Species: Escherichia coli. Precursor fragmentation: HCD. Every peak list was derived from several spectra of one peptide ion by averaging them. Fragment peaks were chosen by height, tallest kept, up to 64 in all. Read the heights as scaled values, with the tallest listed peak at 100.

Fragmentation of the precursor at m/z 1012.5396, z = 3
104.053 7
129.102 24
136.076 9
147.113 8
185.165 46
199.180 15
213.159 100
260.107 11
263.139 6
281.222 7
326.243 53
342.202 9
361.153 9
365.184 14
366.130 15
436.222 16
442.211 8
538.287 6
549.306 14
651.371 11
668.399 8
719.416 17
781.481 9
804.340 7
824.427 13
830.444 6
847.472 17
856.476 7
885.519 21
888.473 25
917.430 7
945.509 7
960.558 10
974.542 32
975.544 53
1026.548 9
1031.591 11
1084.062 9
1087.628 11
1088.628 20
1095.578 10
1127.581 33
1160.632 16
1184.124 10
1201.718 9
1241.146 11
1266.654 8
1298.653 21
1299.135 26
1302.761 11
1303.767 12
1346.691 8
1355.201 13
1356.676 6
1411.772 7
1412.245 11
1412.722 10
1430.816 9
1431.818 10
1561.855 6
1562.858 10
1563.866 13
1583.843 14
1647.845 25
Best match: VLLLDN[Deamidated]LSDYIKPGM[Oxidation]SVEAIQGIIASMK
Posterior probability: 99%
Mods: deamidation on N6 and oxidation on M15; Elemental formula: C135H227N31O43S2; Calculated monoisotopic mass: 3034.5970 Da; Bonds covered: 18 of 27; Protein: Pole-localizer protein TmaR (tmaR, P0A8M6)
Peak annotations: y1 +K = 147.113, y3 +SM = 365.184, y4 +A = 436.222, y5 +I = 549.306, y7 +GI = 719.416, y8 +Q = 847.472, y9 +I = 960.558, y10 +A = 1031.591, y11 +E = 1160.632, y16 = 1647.845, y16²⁺ = 824.427, y17²⁺ +K = 888.473, y19²⁺ +YI = 1026.548, y20²⁺ +D = 1084.062, y21²⁺ +S = 1127.581, y22²⁺ +L = 1184.124, y24²⁺ +DN[Deamidated] = 1299.135, y26²⁺ +LL = 1412.245, b2 +VL = 213.159, b3 +L = 326.243, y1-H2O = 129.102, y8-NH3 = 830.444, y16-CH4SO = 1583.843, y17-CH4SO²⁺ = 856.476, y21-CH4SO²⁺ = 1095.578, b6-H2O = 651.371, a2 = 185.165, int(LLD) = 342.202, int(SDY) = 366.130, imm(M) = 104.053, imm(Y) = 136.076